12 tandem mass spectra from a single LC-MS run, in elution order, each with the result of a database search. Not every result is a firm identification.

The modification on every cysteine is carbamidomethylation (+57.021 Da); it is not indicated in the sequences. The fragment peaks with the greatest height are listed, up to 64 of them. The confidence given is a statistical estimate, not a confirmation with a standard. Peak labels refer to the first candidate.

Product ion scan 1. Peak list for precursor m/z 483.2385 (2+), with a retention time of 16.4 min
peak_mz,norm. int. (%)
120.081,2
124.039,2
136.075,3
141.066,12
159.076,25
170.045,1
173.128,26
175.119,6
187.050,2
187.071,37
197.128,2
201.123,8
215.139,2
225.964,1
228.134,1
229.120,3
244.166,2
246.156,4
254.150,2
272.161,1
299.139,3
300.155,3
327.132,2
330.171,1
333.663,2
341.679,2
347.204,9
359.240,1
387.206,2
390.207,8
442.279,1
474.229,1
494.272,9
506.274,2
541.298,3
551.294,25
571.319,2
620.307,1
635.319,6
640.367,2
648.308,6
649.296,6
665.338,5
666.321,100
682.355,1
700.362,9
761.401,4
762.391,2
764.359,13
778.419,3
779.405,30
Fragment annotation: {"175.119": "y1 +R", "246.156": "y2 +A", "359.240": "y3 +L", "506.274": "y4 +M[Oxidation]", "635.319": "y5 +E", "764.359": "y6 +E", "201.123": "b2 +SL", "442.279": "y4-CH4SO", "571.319": "y5-CH4SO", "700.362": "y6-CH4SO", "173.128": "a2", "474.229": "precursor-NH3^2"}
Hits:
- SLEEM[Oxidation]LAR selected as M+1: fairly high, 85%
Share of listed intensity explained: 20%
Cleavages seen: 6 of 7

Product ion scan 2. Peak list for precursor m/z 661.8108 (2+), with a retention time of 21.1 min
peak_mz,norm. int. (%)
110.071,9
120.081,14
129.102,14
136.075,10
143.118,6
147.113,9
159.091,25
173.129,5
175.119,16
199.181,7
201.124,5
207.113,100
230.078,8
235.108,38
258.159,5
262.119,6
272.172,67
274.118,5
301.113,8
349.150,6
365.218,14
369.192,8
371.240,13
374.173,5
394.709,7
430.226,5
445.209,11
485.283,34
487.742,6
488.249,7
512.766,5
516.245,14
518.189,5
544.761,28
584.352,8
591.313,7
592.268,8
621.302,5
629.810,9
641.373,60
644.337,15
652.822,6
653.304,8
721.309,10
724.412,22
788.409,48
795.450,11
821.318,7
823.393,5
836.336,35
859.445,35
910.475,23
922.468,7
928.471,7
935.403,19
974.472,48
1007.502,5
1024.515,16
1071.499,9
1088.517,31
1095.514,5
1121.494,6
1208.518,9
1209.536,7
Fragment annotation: {"175.119": "y1 +R", "272.172": "y2 +P", "371.240": "y3 +V", "485.283": "y4 +N", "584.352": "y5 +V", "641.373": "y6 +G", "788.409": "y7 +M[Oxidation]", "394.709": "y7^2", "859.445": "y8 +A", "430.226": "y8^2", "974.472": "y9 +N[Deamidated]", "487.742": "y9^2", "1088.517": "y10 +N", "544.761": "y10^2", "235.108": "b2 +SF", "349.150": "b3 +N", "724.412": "y7-CH4SO", "795.450": "y8-CH4SO", "910.475": "y9-CH4SO", "1024.515": "y10-CH4SO", "512.766": "y10-CH4SO^2", "518.189": "b5-NH3", "821.318": "b8-NH3", "207.113": "a2", "629.810": "precursor-CH4SO^2", "653.304": "precursor-NH3^2", "230.078": "internal-NN[Deamidated]", "262.119": "internal-FN", "301.113": "internal-NN[Deamidated]A", "120.081": "imm F"}
Hits:
- SFNN[Deamidated]AM[Oxidation]GVNVPR: high, 99%
Share of listed intensity explained: 68%
Cleavages seen: 10 of 11

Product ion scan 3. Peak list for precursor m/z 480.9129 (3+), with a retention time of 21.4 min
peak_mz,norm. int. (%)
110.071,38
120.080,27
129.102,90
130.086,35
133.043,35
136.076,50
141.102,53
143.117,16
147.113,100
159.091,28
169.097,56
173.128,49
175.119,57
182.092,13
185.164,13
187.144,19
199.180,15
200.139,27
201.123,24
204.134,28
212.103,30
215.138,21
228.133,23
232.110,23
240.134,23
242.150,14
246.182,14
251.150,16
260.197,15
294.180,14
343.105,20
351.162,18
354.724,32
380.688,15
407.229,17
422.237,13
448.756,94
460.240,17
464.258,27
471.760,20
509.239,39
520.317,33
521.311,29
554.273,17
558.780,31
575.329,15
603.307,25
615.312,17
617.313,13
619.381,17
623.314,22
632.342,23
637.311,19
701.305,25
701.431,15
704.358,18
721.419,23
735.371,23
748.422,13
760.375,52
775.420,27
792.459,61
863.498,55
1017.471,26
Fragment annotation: {"175.119": "y1 +R", "623.314": "y5", "760.375": "y6 +H", "380.688": "y6^2", "1017.471": "y9 +GAE", "509.239": "y9^2", "558.780": "y10^2 +V", "615.312": "y11^2 +I", "212.103": "b2 +PN", "407.229": "b4-NH3", "464.258": "b5-NH3", "228.133": "internal-VGA", "110.071": "imm H", "136.076": "imm Y"}
Hits:
- PNIVGAEHYDVAR: high, 98%
Share of listed intensity explained: 24%
Cleavages seen: 6 of 12
Termini: one end was not made by the enzyme

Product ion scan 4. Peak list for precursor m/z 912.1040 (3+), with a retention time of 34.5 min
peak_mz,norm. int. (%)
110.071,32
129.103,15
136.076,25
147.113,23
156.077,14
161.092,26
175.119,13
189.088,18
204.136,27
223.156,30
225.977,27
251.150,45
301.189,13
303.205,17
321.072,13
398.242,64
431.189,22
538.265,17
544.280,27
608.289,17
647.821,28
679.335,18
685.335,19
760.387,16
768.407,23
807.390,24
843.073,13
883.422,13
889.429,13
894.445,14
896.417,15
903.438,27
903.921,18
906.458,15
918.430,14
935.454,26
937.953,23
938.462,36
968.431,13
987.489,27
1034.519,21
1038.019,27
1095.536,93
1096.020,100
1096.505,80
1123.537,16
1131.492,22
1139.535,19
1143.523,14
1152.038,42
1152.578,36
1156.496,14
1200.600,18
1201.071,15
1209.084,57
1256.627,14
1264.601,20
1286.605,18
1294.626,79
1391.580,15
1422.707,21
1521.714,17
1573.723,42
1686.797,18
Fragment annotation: {"147.113": "y1 +K", "608.289": "y6", "679.335": "y7 +A", "807.390": "y8 +Q", "935.454": "y9 +Q", "1034.519": "y10 +V", "1294.626": "y12 +PY", "647.821": "y12^2", "1422.707": "y13 +Q", "894.445": "y16^2 +EHV", "937.953": "y17^2 +S", "987.489": "y18^2 +V", "1038.019": "y19^2 +T", "1095.536": "y20^2 +D", "1209.084": "y22^2 +NL", "189.088": "b2 +TS", "431.189": "b4 +QN", "544.280": "b5 +L", "129.103": "y1-H2O", "301.189": "y3-H2O", "918.430": "y9-NH3", "1200.600": "y22-NH3^2", "1264.601": "y23-NH3^2", "161.092": "a2", "110.071": "imm H", "136.076": "imm Y", "938.462": "y17^2 iso1"}
Hits:
- TSQNLDTVSEHVQPYVQQASDSATK selected as M+1: high, 99%
Share of listed intensity explained: 45%
Cleavages seen: 16 of 24

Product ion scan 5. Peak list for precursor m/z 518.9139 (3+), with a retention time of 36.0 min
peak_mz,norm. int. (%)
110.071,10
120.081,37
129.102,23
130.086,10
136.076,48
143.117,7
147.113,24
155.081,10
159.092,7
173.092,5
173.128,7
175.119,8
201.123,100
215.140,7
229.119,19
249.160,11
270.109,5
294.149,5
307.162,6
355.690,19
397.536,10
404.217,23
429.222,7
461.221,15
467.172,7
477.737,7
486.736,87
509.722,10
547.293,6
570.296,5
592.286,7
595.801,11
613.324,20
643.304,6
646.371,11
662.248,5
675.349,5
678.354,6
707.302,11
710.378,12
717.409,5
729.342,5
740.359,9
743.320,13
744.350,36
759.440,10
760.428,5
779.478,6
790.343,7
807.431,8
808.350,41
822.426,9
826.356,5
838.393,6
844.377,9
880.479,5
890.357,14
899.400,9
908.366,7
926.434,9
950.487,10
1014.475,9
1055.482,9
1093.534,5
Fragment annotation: {"175.119": "y1 +R", "740.359": "y6", "926.434": "y7 +W", "1055.482": "y8 +E", "729.342": "y12^2", "155.081": "b2 +PG", "110.071": "imm H", "159.092": "imm W"}
Hits:
- PGTMIEWGNHWAR: medium, 70%

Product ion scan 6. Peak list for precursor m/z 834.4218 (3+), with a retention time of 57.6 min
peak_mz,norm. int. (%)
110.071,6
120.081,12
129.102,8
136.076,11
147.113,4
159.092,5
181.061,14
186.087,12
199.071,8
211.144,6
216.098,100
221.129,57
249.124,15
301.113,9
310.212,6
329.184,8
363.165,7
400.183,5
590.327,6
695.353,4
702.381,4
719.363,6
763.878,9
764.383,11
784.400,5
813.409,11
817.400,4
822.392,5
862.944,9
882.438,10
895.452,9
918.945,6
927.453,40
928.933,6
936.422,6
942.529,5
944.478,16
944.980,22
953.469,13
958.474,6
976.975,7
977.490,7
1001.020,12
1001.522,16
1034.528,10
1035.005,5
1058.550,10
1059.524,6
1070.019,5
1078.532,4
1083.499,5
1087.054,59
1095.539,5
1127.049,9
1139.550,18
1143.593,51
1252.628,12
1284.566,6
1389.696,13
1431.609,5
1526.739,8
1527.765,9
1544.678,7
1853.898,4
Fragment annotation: {"590.327": "y5", "719.363": "y6 +E", "882.438": "y7 +Y", "953.469": "y8 +A", "1139.550": "y9 +W", "1252.628": "y10 +L", "1389.696": "y11 +H", "695.353": "y11^2", "1526.739": "y12 +H", "763.878": "y12^2", "813.409": "y13^2 +V", "862.944": "y14^2 +V", "944.478": "y15^2 +Y", "1001.020": "y16^2 +L", "1058.550": "y17^2 +D", "1087.054": "y18^2 +G", "1143.593": "y19^2 +I", "216.098": "b2 +SQ", "329.184": "b3 +I", "1078.532": "y18-NH3^2", "199.071": "b2-NH3", "958.474": "b9-NH3", "1095.539": "b10-NH3", "110.071": "imm H", "136.076": "imm Y", "159.092": "imm W", "764.383": "y12^2 iso1", "944.980": "y15^2 iso1", "1001.522": "y16^2 iso1"}
Hits:
- SQIGDLYVVHHLWAYESLQSR: high, 99%
Share of listed intensity explained: 59%
Cleavages seen: 15 of 20
Termini: one end was not made by the enzyme

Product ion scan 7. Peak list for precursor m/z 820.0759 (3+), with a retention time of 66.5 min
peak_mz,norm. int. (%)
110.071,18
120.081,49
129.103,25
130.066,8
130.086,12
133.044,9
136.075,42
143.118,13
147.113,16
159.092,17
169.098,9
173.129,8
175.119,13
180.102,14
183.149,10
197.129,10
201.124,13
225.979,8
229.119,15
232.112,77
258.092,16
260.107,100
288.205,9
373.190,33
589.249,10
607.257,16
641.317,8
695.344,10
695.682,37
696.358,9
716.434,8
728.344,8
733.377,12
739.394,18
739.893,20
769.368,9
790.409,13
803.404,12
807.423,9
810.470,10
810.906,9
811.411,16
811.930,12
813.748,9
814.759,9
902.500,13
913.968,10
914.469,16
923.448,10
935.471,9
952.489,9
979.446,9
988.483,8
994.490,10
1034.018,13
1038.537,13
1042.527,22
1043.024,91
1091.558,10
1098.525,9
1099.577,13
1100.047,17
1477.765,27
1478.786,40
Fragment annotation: {"147.113": "y1 +K", "810.470": "y6", "1477.765": "y13", "739.394": "y13^2", "913.968": "y16^2 +TFT", "1042.527": "y18^2 +PC", "695.344": "y18^3", "260.107": "b2 +CV", "373.190": "b3 +L", "979.446": "b8", "129.103": "y1-H2O", "130.086": "y1-NH3", "1034.018": "y18-NH3^2", "133.044": "a1", "232.112": "a2", "813.748": "precursor-NH3^3", "607.257": "internal-PCTFT", "110.071": "imm H", "120.081": "imm F", "159.092": "imm W", "695.682": "y18^3 iso1", "739.893": "y13^2 iso1", "914.469": "y16^2 iso1", "1043.024": "y18^2 iso1"}
Hits:
- CVLPCTFTPGGEEVVHWVQLK selected as M+2: low, 50%
- CVLPCTFTPGGEEVVHWVQ[Deamidated]LK selected as M+1: very low, 25%

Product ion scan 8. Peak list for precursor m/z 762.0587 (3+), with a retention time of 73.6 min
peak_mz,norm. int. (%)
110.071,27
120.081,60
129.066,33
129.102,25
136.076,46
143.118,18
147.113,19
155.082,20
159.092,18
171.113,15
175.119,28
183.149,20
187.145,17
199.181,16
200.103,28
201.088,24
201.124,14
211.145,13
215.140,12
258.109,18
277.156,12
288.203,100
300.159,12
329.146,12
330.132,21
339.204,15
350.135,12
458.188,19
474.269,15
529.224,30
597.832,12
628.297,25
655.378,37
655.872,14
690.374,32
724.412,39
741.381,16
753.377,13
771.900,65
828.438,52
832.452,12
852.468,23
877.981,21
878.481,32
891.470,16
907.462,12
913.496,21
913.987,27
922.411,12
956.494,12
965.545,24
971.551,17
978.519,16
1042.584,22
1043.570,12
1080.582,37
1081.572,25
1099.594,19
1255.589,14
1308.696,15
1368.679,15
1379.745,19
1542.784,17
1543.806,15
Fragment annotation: {"175.119": "y1 +R", "288.203": "y2 +I", "474.269": "y4 +AD", "724.412": "y6 +HL", "852.468": "y7 +Q", "965.545": "y8 +L", "1080.582": "y9 +D", "1308.696": "y11 +DI", "1379.745": "y12 +A", "690.374": "y12^2", "1542.784": "y13 +Y", "771.900": "y13^2", "828.438": "y14^2 +I", "877.981": "y15^2 +V", "913.496": "y16^2 +A", "129.066": "b2 +AG", "200.103": "b3 +A", "329.146": "b4 +E", "458.188": "b5 +E", "529.224": "b6 +A", "628.297": "b7 +V", "741.381": "b8 +I", "143.118": "internal-AV-CO", "171.113": "internal-AV", "201.088": "internal-AE", "258.109": "internal-GAE", "277.156": "internal-IY", "300.159": "internal-EAV", "330.132": "internal-AEE", "350.135": "internal-YAD", "110.071": "imm H", "136.076": "imm Y", "878.481": "y15^2 iso1"}
Hits:
- AGAEEAVIYADIDLQHLADIR selected as M+1: high, 99%
Share of listed intensity explained: 61%
Cleavages seen: 16 of 20

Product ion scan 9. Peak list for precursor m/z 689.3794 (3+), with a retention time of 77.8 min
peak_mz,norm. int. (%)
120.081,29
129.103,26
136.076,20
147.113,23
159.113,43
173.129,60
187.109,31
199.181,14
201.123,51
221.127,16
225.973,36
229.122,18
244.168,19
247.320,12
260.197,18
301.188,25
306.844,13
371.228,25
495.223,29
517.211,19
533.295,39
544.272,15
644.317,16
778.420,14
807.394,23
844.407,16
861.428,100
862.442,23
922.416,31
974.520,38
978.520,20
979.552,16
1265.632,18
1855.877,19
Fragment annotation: {"147.113": "y1 +K", "260.197": "y2 +L", "533.295": "y5 +TGD", "861.428": "y8 +DNV", "974.520": "y9 +I", "201.123": "b2 +TV", "371.228": "b4 +LG", "978.520": "b11", "129.103": "y1-H2O", "844.407": "y8-NH3", "173.129": "a2"}
Hits:
- TVLGIGPGPADLIDNVTGDLK selected as M+1: fairly high, 90%
Share of listed intensity explained: 45%
Cleavages seen: 8 of 20

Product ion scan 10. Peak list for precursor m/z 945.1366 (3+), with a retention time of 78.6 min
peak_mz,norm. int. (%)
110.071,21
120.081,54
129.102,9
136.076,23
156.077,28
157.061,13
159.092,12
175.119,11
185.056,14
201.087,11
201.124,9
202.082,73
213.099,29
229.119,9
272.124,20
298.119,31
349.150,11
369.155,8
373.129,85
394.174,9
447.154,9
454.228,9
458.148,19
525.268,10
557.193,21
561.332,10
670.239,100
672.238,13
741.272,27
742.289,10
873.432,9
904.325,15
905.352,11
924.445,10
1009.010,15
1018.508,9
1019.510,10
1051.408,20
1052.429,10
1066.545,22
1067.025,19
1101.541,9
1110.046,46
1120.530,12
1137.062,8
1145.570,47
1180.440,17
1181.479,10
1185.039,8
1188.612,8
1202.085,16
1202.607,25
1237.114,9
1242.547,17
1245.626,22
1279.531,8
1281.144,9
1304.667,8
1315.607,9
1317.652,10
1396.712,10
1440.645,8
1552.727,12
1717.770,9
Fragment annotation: {"175.119": "y1 +R", "561.332": "y5", "1018.508": "y9", "1396.712": "y12 +HQL", "873.432": "y15^2 +AMF", "1009.010": "y18^2 +GLT", "1066.545": "y19^2 +D", "1110.046": "y20^2 +S", "1145.570": "y21^2 +A", "1202.085": "y22^2 +L", "1245.626": "y23^2 +S", "1281.144": "y24^2 +A", "201.087": "b2 +EA", "272.124": "b3 +A", "1101.541": "y20-NH3^2", "1137.062": "y21-NH3^2", "1237.114": "y23-NH3^2", "525.268": "b6-H2O", "110.071": "imm H", "120.081": "imm F", "1019.510": "y9 iso1"}
Hits:
- EAAASLASDGLTAMFHQLDINDLSSVR selected as M+1: high, 99%
Share of listed intensity explained: 31%
Cleavages seen: 13 of 26

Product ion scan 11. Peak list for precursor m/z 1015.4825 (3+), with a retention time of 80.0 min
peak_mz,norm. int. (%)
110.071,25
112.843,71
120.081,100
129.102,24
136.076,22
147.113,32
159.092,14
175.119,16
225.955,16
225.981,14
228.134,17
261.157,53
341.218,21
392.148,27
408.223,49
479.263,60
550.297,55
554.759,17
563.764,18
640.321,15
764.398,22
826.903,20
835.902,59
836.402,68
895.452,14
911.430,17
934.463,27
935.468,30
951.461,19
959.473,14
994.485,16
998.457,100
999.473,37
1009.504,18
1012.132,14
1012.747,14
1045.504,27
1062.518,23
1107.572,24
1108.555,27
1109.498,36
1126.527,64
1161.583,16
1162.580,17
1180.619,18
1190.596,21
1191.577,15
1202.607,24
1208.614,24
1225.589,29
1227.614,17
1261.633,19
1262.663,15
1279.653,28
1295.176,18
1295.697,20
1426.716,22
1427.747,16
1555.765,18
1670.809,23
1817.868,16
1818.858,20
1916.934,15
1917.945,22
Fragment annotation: {"147.113": "y1 +K", "261.157": "y2 +N", "408.223": "y3 +F", "479.263": "y4 +A", "550.297": "y5 +A", "764.398": "y7 +DV", "911.430": "y8 +M[Oxidation]", "998.457": "y9 +S", "1126.527": "y10 +Q", "563.764": "y10^2", "1225.589": "y11 +V", "994.485": "b9", "1107.572": "b10 +I", "1208.614": "b11 +T", "1279.653": "b12 +A", "640.321": "b12^2", "1426.716": "b13 +F", "1555.765": "b14 +E", "1670.809": "b15 +D", "835.902": "b15^2", "1817.868": "b16 +F", "1916.934": "b17 +V", "934.463": "y9-CH4SO", "1062.518": "y10-CH4SO", "1109.498": "y10-NH3", "554.759": "y10-H2O^2", "1190.596": "b11-H2O", "1261.633": "b12-H2O", "826.903": "b15-H2O^2", "129.102": "a2", "1180.619": "a11", "228.134": "internal-VQ", "392.148": "internal-FED", "110.071": "imm H", "120.081": "imm F", "836.402": "b15^2 iso1", "935.468": "y9-CH4SO iso1", "1818.858": "b16 iso1", "1917.945": "b17 iso1"}
Hits:
- VGTDLLEEHITAFEDFVQSM[Oxidation]DVAAFNK selected as M+2: high, 99%
Share of listed intensity explained: 71%
Cleavages seen: 17 of 26
Protein's organism: Scophthalmus maximus

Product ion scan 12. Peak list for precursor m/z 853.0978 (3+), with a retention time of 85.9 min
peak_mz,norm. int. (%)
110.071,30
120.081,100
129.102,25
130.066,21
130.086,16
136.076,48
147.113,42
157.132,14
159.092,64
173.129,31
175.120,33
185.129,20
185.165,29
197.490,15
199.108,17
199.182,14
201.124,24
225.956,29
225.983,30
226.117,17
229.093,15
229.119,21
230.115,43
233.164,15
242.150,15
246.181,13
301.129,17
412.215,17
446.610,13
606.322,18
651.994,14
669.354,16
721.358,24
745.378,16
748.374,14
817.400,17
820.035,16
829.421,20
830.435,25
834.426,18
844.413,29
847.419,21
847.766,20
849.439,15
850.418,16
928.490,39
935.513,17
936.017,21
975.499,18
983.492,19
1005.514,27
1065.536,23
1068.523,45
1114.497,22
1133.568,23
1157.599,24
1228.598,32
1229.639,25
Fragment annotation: {"147.113": "y1 +K", "246.181": "y2 +V", "606.322": "y5 +CSL", "721.358": "y6 +D", "834.426": "y7 +I", "1068.523": "y9 +SM[Oxidation]", "829.421": "b9", "928.490": "b10 +V", "1228.598": "b13 +WGG", "129.102": "y1-H2O", "130.086": "y1-NH3", "817.400": "y7-NH3", "301.129": "internal-WGG", "120.081": "imm F", "159.092": "imm W"}
Hits:
- APQLGGSFAVWGGLFSM[Oxidation]IDCSLVK selected as M+1: fairly high, 90%
Share of listed intensity explained: 34%
Cleavages seen: 9 of 23

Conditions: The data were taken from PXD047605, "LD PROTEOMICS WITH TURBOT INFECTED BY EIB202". Sample from Scophthalmus maximus. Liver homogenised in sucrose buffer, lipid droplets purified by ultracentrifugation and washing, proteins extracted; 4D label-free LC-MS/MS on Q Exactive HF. Sample details: material: liver lipid droplets; time: 48 hours post-injection; treatment: PBS injection (control). Cleavage enzyme: trypsin. How were the spectra acquired? On Q Exactive HF, using HCD.